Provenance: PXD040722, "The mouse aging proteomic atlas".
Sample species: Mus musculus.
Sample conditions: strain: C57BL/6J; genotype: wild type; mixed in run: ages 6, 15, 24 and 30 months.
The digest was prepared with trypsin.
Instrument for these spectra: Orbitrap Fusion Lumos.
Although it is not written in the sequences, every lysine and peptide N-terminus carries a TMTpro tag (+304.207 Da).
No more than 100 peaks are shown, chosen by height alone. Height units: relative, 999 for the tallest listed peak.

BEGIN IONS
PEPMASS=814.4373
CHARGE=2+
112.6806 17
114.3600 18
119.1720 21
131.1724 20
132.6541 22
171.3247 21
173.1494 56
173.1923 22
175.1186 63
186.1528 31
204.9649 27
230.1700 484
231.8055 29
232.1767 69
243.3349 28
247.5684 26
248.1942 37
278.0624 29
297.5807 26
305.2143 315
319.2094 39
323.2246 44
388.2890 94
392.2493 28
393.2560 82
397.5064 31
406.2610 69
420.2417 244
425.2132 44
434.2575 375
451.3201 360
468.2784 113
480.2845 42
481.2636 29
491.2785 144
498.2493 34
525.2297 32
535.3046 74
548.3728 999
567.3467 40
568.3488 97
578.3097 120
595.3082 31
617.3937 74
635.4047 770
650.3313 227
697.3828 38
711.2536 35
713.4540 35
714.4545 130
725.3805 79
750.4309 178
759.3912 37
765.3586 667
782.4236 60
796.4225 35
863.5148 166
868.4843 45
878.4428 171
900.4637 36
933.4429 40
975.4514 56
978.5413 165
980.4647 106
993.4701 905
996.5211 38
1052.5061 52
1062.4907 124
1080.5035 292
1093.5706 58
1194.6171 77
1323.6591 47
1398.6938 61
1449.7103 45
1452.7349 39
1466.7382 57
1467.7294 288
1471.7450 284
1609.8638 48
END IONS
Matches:
* ETDDIDSPK (almost certain)
Modifications: only the fixed ones
Molecular formula: C57[13C]14H116N12[15N]4O26
Monoisotopic mass: 1626.8598 Da
Matched intensity: 61%
Bond coverage: 8 of 8
Protein: LIM and calponin homology domains-containing protein 1 (Limch1, Q3UH68)
Taxon: Mus musculus
Order not fixed by the main ion series: none
Annotation: 548.3728 (y2); 993.4701 (b6); 635.4047 (y3); 765.3586 (b4); 434.2575 (b1); 451.3201 (y1); 305.2143 (intact tag); 1080.5035 (b7); 650.3313 (b3); 750.4309 (y4); 878.4428 (b5); 863.5148 (y5); 978.5413 (y6); 1062.4907 (b7-H2O); 1194.6171 (y8); 535.3046 (b2); 617.3937 (y3-H2O); 406.2610 (a1); 1093.5706 (y7); 975.4514 (b6-H2O); 1052.5061 (a7); 481.2636 (y6-NH3^2)